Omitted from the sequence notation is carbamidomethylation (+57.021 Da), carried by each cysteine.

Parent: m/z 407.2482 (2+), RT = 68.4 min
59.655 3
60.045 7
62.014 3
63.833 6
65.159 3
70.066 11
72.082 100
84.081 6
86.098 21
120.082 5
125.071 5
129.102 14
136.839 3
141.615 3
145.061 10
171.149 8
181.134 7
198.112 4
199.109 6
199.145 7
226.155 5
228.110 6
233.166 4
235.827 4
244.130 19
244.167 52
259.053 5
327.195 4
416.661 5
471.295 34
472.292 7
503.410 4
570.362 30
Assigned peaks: 60.045 (a1) | 70.066 (imm. P) | 72.082 (imm. V) | 84.081 (imm. K-NH3) | 86.098 (imm. L/I) | 129.102 (y1-H2O) | 145.061 (b2) | 171.149 (int VV-CO) | 199.145 (int VV) | 226.155 (y2-H2O) | 244.130 (b3) | 244.167 (y2) | 471.295 (y5) | 570.362 (y6)
Shortlist: {"SGVVGGIPK": "confident, 98%"}
Modified residues: none
Elemental formula: C36H64N10O11
Calculated monoisotopic mass: 812.4756 Da
Mass error: +7.7 ppm
Share of listed intensity explained: 78%
Backbone bonds with an ion: 4 of 8
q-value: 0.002
From protein: Cathepsin B-like cysteine proteinase 6 (cpr-6, P43510)
Protein positions: 350-358
Neutral mass: 812.482 Da
Order not shown by the fragments: S1-G2, G5-I7, P8-K9

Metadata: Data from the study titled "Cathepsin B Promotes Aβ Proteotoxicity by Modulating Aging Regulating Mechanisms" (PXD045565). The biological source of the sample is Caenorhabditis elegans. Sample conditions: material: whole worm protein extract; extract: anti-Cy5 immunoprecipitation of probe-labelled proteins, gel band 20-70 kDa. The proteins underwent trypsin digestion. Fragmentation was carried out by HCD, with Q Exactive as the instrument.